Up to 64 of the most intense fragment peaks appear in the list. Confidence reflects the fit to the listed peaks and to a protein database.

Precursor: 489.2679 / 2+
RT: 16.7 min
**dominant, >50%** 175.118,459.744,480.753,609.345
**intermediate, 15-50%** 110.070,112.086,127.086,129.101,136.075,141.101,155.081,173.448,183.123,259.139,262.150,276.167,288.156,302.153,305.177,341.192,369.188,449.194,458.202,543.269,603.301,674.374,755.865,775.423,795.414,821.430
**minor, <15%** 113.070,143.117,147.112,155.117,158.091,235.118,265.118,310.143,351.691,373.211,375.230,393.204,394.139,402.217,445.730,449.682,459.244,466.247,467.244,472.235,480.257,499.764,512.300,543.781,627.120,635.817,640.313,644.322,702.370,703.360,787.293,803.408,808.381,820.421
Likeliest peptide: (+26.02)-RGEPHVTR (good, 85%); or other (speculative, 15%)
Mods: an acetaldehyde adduct on the N-terminus
Monoisotopic mass: 976.5203 Da
Precursor mass error: +1.0 ppm
Bond coverage: 6 of 7
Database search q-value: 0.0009
Neutral mass: 976.521 Da
Stretches of unproven order: G2-E3
Assignments: 175.118 is y(1), 276.167 is y(2), 375.230 is y(3), 512.300 is y(4), 609.345 is y(5), 305.177 is y(5)^2+, 795.414 is y(7), 183.123 is b(1), 369.188 is b(3), 466.247 is b(4), 603.301 is b(5), 302.153 is b(5)^2+, 702.370 is b(6), 351.691 is b(6)^2+, 803.408 is b(7), 402.217 is b(7)^2+, 158.091 is y(1)-17, 259.139 is y(2)-17, 393.204 is b(7)-18^2+, 341.192 is a(3), 674.374 is a(6), 775.423 is a(7), 480.257 is precursor-18^2+, 480.753 is precursor-17^2+, 235.118 is int(PH), 110.070 is immonium H, 112.086 is immonium R-17

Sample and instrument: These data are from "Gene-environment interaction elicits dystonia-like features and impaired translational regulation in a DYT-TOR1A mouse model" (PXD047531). Sampled organism(s): Mus musculus. The sample: material: cerebral cortex; treatment: naive (no nerve injury); fraction: 5. The proteins were cleaved with trypsin. Fragment spectra were generated by HCD and measured on Orbitrap Fusion.